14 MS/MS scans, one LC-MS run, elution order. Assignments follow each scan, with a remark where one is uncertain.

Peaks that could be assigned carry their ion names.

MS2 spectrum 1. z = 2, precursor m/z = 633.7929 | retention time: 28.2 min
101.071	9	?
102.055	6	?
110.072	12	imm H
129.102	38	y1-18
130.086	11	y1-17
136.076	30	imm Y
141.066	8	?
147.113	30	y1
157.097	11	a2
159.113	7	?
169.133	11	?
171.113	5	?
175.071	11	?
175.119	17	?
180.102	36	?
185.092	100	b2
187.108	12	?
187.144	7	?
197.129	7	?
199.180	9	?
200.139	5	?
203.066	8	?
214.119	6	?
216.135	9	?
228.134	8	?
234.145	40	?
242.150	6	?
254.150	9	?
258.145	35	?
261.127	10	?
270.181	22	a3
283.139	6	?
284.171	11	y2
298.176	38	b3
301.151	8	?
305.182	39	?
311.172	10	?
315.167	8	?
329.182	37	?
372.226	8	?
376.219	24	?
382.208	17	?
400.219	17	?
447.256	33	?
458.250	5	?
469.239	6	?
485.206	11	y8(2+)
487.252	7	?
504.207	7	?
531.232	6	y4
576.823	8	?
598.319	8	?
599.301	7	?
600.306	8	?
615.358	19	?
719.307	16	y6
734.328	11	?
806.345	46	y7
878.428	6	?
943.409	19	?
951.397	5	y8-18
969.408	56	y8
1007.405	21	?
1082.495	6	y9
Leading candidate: (+26.02)-TGIYSSTSC(+57.02)HK
Est. probability: 75%

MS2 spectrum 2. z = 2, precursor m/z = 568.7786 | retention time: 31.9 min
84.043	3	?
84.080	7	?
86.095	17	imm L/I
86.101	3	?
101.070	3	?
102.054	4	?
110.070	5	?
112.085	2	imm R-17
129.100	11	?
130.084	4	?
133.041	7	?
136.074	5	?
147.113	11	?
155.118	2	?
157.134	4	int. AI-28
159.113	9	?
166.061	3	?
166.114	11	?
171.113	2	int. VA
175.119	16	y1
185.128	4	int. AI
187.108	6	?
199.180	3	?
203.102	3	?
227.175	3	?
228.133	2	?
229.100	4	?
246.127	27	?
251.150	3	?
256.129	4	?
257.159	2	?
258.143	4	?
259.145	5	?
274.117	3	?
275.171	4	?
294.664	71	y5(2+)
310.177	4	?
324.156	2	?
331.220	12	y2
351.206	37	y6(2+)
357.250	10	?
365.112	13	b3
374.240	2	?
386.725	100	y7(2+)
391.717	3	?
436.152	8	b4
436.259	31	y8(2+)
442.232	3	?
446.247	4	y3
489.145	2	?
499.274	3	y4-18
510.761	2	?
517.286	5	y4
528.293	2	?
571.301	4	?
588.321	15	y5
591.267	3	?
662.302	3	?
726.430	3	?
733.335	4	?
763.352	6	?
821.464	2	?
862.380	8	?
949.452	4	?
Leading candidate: NC(+47.98)VAIAADRR
Est. probability: 90%

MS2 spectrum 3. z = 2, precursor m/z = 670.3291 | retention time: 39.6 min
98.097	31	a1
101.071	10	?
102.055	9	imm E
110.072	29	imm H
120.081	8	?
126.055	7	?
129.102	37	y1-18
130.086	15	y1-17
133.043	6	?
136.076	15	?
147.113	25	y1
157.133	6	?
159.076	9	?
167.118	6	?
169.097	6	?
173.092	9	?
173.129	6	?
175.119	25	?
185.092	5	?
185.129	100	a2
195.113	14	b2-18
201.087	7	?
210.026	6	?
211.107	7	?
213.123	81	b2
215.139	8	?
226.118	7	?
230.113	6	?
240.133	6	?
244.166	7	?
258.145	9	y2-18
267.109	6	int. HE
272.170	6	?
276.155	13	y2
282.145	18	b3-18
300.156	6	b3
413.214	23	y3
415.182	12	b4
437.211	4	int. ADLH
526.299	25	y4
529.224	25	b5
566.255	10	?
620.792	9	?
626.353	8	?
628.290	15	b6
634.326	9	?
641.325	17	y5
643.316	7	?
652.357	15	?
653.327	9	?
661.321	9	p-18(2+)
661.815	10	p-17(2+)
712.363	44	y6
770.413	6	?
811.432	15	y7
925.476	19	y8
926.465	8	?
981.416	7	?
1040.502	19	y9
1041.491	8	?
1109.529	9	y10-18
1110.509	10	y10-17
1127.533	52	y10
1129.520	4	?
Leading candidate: (+26.02)-VSSDNVADLHEK
Est. probability: 65%

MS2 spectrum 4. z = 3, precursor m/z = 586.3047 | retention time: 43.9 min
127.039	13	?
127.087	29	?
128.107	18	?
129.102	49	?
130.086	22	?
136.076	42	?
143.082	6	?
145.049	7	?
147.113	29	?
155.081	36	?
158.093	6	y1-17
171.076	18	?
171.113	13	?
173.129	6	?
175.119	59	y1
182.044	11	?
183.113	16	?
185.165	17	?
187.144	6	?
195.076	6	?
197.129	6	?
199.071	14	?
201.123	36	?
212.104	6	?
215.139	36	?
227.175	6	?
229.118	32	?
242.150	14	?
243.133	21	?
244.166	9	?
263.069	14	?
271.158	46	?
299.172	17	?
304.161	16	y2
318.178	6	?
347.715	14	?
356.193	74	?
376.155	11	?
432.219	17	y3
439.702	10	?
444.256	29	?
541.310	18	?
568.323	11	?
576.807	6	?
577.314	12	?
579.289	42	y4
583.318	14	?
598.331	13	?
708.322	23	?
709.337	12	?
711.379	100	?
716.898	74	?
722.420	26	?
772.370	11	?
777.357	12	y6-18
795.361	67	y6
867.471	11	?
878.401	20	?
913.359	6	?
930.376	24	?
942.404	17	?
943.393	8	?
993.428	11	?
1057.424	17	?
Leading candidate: KGFIRLDMSEFQER via the M+1 peak
Est. probability: 90%

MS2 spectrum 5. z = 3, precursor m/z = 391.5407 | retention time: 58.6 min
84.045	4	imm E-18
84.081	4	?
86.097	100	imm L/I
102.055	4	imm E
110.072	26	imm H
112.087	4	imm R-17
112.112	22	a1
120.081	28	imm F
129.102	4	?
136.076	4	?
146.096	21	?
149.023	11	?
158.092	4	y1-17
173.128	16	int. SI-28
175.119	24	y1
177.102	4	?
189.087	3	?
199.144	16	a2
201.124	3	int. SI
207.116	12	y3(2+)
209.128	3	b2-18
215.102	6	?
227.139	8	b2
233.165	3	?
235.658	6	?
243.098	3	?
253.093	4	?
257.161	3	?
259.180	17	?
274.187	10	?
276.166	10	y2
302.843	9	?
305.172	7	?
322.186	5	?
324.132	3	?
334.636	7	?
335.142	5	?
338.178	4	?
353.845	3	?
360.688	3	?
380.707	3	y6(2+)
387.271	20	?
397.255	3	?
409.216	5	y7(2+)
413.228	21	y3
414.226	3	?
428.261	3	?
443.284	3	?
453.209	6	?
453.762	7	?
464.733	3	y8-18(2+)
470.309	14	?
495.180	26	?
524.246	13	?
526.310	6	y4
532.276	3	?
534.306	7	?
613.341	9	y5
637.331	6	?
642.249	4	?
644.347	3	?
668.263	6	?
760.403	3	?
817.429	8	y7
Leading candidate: (+26.02)-LSEGFSIHTR
Est. probability: 85%

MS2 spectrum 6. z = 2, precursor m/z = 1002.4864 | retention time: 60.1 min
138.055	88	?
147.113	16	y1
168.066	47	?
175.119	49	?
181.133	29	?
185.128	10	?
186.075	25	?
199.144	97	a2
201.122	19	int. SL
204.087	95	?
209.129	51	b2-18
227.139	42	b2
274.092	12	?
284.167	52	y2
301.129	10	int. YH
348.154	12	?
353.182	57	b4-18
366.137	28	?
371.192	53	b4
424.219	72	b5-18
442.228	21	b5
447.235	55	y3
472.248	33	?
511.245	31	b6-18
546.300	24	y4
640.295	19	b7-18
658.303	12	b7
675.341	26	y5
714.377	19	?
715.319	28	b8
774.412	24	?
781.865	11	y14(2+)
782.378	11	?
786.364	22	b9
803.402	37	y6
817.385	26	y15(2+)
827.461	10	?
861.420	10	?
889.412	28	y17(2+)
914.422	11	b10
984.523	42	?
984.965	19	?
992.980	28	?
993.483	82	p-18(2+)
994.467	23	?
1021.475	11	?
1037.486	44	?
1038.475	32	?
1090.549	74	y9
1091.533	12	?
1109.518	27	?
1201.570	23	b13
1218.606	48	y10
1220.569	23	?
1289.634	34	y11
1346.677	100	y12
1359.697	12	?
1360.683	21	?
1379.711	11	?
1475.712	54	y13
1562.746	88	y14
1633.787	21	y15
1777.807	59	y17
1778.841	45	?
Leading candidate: (+42.01)-AIGSASEGAQSSLQEVYHK
Est. probability: 85%

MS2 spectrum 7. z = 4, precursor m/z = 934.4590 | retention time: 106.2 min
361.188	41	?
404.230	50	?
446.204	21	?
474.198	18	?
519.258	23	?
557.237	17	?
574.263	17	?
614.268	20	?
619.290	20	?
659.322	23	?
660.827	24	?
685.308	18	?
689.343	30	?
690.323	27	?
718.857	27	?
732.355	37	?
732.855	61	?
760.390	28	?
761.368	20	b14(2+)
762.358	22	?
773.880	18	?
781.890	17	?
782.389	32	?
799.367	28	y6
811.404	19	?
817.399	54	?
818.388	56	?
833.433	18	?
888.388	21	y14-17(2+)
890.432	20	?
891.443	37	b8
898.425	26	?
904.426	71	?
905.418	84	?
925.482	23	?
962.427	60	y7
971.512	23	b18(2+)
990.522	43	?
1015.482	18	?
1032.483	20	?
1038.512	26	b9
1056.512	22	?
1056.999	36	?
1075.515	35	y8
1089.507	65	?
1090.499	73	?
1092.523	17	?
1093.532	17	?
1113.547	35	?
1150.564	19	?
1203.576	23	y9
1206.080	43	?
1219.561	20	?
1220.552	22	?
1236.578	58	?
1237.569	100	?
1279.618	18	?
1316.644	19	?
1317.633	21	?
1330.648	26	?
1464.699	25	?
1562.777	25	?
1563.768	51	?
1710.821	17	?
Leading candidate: YLKPSGNMFPTIGDVHLAPFTDEQLYM(+15.99)EQFTK via the M+1 peak
Est. probability: 90%

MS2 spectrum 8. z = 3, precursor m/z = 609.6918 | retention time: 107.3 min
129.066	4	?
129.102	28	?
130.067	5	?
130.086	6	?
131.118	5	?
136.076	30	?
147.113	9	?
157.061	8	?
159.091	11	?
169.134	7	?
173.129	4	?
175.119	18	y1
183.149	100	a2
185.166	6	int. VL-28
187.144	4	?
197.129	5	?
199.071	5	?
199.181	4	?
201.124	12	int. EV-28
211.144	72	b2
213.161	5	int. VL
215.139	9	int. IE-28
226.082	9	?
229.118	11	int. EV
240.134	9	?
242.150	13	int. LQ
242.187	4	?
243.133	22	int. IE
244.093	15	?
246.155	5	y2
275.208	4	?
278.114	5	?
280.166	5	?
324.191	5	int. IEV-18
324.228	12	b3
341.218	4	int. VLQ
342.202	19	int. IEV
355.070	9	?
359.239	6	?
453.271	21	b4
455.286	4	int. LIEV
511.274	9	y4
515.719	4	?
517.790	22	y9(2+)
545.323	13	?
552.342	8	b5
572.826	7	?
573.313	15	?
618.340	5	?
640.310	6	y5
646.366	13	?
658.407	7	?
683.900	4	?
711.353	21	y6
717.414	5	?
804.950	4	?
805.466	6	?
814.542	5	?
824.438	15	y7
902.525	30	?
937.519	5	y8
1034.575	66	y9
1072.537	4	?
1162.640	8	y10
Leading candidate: (+26.02)-ALIEVLQPLIAEHQAR
Est. probability: 85%

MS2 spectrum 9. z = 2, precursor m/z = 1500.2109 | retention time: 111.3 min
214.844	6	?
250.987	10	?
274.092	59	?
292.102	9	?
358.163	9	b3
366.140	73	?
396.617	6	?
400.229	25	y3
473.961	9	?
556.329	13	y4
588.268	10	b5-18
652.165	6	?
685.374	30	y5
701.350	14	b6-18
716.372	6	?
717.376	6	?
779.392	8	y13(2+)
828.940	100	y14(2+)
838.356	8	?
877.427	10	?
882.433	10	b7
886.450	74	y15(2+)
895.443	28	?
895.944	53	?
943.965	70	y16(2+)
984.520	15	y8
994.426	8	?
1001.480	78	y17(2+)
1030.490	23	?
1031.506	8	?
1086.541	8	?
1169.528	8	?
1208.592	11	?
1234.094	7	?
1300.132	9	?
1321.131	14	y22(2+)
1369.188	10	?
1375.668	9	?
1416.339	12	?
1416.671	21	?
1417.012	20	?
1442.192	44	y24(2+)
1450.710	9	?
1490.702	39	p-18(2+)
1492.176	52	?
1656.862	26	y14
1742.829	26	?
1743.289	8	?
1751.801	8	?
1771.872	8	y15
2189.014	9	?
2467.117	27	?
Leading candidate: DLEFTIYDDDDVSPFLEGLEERPQR via the M+1 peak
Est. probability: 99%

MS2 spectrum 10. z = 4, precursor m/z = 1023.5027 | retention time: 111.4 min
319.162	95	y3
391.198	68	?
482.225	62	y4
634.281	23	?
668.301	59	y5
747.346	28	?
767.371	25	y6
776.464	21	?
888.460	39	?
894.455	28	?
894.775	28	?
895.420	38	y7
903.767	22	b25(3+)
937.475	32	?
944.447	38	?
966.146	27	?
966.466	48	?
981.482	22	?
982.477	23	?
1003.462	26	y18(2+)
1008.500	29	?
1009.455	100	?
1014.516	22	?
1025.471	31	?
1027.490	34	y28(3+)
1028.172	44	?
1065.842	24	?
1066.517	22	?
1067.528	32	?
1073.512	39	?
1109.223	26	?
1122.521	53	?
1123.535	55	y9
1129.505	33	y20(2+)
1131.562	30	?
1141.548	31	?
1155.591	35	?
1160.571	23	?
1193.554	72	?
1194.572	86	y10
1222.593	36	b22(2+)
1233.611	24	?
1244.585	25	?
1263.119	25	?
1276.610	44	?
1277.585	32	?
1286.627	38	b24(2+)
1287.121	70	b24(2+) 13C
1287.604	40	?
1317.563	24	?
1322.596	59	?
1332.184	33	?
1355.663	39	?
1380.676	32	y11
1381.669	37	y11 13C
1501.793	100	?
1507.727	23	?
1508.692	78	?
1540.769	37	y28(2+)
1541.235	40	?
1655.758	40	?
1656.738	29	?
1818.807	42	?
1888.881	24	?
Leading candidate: YVEGYFLHPTGLELLVDHGSTDAGHWAVEQVWYN(+0.98)GK via the M+2 peak
Est. probability: 30%

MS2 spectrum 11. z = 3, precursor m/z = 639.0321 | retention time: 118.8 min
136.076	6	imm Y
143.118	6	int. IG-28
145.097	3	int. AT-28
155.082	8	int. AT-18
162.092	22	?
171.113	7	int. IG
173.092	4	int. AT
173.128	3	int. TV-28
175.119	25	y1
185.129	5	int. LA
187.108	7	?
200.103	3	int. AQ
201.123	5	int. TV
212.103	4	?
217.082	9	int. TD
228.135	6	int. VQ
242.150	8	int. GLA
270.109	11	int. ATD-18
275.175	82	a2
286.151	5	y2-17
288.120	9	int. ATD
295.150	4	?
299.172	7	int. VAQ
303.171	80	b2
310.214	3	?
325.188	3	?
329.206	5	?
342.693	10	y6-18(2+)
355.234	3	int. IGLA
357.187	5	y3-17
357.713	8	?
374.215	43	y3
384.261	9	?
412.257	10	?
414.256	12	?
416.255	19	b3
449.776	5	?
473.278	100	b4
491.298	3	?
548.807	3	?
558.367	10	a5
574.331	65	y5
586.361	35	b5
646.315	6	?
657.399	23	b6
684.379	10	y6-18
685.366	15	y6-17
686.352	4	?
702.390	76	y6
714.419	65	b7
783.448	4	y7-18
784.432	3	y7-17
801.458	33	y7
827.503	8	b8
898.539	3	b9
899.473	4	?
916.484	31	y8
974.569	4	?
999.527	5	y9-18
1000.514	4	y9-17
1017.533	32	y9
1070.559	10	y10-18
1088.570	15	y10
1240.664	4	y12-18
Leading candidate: (+26.02)-LYIGLAGLATDVQTVAQR
Est. probability: 85%

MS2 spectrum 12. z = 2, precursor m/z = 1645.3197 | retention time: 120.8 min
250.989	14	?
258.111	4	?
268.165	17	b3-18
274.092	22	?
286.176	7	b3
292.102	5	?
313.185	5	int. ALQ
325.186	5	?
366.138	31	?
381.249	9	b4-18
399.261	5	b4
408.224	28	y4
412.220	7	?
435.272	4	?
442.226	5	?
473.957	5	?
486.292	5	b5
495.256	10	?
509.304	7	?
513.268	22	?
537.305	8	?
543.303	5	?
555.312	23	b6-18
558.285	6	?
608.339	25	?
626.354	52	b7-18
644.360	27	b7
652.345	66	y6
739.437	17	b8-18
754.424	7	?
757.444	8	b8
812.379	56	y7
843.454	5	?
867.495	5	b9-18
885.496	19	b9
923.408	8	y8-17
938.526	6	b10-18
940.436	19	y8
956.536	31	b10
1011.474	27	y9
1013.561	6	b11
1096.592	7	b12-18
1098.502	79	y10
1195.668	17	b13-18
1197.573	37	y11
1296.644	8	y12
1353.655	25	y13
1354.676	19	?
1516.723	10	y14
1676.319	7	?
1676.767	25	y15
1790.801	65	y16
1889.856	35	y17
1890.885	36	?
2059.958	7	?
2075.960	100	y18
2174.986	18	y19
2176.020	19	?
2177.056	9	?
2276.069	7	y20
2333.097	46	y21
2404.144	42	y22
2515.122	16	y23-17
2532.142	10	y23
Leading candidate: AITISSALQAGTVWVNC(+57.02)YGVVSAQC(+57.02)PFGGFK via the M+1 peak
Est. probability: 99%

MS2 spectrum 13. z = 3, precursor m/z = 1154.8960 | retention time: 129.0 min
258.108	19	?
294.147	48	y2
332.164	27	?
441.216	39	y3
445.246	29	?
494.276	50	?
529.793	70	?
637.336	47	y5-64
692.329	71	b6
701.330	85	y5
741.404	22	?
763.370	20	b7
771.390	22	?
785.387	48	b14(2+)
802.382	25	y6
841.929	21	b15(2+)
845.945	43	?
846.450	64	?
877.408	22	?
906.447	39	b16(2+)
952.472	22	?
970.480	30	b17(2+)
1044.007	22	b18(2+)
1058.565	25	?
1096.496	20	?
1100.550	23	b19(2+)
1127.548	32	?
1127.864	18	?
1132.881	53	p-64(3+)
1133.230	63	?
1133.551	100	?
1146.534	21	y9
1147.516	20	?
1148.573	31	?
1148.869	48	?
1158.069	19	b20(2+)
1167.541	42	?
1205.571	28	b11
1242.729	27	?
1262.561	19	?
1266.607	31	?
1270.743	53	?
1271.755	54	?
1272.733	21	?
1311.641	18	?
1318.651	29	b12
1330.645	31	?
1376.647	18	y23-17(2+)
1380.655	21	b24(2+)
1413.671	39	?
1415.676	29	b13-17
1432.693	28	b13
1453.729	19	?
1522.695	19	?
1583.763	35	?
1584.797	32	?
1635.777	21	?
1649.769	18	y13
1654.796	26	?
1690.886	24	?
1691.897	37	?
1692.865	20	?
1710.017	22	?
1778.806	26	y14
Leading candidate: KASFEEASNQLINHIEQFLDTNETPYFM(+15.99)K via the M+2 peak
Est. probability: 90%
Other contenders: KASFEEASNQLINHIEQFLDTN(+0.98)ETPYFM(+15.99)K via the M+1 peak, probability 5%
Deamidation and a 13C precursor both add about 1 Da.

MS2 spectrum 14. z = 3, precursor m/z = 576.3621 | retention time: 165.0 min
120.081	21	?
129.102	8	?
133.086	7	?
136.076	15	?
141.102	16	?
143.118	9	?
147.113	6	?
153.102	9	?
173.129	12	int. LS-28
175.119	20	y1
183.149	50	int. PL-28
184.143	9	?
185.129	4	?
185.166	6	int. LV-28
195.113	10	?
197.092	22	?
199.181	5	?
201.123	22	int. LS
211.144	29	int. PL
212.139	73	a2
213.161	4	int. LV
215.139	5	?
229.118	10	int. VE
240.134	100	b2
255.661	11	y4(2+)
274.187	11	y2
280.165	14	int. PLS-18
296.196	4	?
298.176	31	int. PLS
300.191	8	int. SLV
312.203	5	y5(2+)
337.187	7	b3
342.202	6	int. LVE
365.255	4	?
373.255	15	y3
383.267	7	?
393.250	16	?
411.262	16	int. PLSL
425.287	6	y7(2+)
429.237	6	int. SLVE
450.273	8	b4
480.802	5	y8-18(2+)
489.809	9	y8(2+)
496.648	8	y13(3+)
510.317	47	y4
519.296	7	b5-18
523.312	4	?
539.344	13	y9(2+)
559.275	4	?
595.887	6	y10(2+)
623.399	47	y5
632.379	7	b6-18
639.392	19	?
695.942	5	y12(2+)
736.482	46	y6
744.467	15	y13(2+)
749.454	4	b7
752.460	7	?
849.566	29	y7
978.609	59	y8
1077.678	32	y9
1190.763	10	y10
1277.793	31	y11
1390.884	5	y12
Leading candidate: (+26.02)-VNPLSLVEIILHVVR
Est. probability: 75%

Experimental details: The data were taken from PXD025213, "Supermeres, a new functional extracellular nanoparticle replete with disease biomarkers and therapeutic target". Organism: Homo sapiens. Digestion of the proteins employed trypsin. The spectra come from Q Exactive Plus, and fragmentation was by HCD.